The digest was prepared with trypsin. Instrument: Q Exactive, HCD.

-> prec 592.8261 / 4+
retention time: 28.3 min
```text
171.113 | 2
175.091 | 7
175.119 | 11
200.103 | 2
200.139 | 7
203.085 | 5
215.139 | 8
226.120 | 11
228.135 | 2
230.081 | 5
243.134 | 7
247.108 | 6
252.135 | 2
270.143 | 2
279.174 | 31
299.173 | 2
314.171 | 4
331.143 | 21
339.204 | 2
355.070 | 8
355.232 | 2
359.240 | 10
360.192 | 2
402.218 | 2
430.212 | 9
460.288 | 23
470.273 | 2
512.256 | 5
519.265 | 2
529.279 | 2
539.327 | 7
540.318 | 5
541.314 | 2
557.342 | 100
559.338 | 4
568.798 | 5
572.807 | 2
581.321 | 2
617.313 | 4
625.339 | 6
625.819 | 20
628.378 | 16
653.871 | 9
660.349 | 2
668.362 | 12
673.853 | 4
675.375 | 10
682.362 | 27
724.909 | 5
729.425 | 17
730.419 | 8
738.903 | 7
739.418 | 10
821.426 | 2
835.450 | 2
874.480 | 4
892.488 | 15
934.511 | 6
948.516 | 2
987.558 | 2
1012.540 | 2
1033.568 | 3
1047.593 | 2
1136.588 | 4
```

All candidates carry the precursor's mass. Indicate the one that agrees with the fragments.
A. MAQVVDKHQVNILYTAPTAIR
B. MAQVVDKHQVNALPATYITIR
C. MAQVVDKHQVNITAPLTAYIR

Selected: A, MAQVVDKHQVNILYTAPTAIR.

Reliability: 99%
Marked peaks: 175.091 a2, 175.119 y1, 200.103 internal-AQ, 200.139 internal-QV-CO, 203.085 b2, 228.135 internal-QV, 252.135 internal-TAP-H2O, 270.143 internal-TAP, 279.174 y5^2, 299.173 internal-AQV, 314.171 internal-VVD, 331.143 b3, 359.240 y3, 402.218 a4, 430.212 b4, 460.288 y4, 512.256 b5-NH3, 519.265 b9^2, 529.279 b5, 539.327 y5-H2O, 540.318 y5-NH3, 557.342 y5, 568.798 b10^2, 625.819 b11^2, 628.378 y6, 673.853 b12-NH3^2, 682.362 b12^2, 729.425 y7, 730.419 y13^2, 738.903 b13^2, 874.480 y8-H2O, 892.488 y8, 987.558 y9-H2O, 1136.588 b10